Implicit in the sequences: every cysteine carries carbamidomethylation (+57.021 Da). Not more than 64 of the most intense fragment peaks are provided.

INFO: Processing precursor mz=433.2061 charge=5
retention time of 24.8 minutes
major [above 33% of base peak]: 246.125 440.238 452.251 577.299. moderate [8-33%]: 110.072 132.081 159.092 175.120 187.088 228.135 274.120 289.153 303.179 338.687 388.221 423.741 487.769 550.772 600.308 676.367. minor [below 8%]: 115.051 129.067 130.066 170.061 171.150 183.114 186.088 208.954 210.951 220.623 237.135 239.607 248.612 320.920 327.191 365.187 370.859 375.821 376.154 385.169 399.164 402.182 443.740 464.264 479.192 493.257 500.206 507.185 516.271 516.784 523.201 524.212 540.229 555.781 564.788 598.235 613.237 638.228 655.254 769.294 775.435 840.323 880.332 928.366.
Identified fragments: 110.07 is imm. H | 129.07 is int GA | 159.09 is imm. W | 175.12 is y1 | 186.09 is int QG | 220.62 is y3++ | 228.14 is int GAV | 237.14 is int VH | 246.13 is a2 | 274.12 is b2 | 289.15 is y4++ | 303.18 is y2 | 338.69 is y5++ | 388.22 is y6++ | 402.18 is b3 | 423.74 is y7++ | 440.24 is y3 | 443.74 is y8-NH3++ | 452.25 is y8++ | 487.77 is y9++ | 564.79 is y11-NH3++ | 577.30 is y4 | 600.31 is y12-NH3++ | 613.24 is b6-H2O | 676.37 is y5 | 775.44 is y6 | 928.37 is b9-H2O
Call: SWQGDGSPMANGAGAVVHHQR
P(correct): 99%
Alternatives: -
PTMs: none; Formula: C90H136N32O29S; Calculated mass: 2160.9872 Da; Protein match: Epsin-3 (EPN3, Q9H201); Location: 258-278; Order taken from the database: S1-W2, G4-G12

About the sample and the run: Organism(s): Homo sapiens. The enzyme used for digestion was trypsin. Fragmented using HCD.